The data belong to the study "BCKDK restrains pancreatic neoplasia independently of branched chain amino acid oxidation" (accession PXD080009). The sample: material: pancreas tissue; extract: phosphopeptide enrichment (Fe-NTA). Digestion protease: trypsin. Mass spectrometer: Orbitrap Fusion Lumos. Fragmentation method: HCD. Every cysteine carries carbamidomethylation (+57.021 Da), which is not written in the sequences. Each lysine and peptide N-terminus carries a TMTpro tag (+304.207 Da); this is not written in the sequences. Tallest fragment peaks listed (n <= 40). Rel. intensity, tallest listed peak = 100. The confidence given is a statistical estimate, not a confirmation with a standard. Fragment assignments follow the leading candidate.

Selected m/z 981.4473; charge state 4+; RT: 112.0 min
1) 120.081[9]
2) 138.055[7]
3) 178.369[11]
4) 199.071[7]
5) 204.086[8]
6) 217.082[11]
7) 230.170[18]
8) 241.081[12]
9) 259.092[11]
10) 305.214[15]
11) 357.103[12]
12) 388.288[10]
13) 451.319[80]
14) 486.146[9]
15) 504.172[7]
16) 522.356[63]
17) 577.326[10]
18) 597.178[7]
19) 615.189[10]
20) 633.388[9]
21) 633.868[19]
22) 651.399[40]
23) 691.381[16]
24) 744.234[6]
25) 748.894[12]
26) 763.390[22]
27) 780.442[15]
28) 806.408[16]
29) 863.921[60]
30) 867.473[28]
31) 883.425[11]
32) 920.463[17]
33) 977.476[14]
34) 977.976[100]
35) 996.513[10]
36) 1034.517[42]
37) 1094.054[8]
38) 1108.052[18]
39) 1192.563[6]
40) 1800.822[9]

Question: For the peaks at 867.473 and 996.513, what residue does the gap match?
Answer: Spacing 129.040 -> glutamate (E), residue mass 129.043.

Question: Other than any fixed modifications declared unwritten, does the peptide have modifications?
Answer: Yes, the peptide bears phosphorylation on S18.

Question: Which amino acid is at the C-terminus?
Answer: It is lysine (K).

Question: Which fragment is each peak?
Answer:
ion	m/z
y1	451.32
y2	522.36
y3	651.40
y4	780.44
y5	867.47
y6	996.51
b4	577.33
b6	763.39
b8(2+)	633.87
b9(2+)	691.38
b10(2+)	748.89
b11(2+)	806.41
b12(2+)	863.92
b13(2+)	920.46
b14(2+)	977.98
b15(2+)	1034.52
b16(2+)	1108.05
y3-18	633.39
int ES-18	199.07
int ES	217.08
int EE-18	241.08
int EE	259.09
imm. F	120.08
tag ion	305.21

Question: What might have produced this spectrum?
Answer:
- GSGAADAKDDDDIDLFGS[Phospho]DDEEESEEAK | near certain, 99%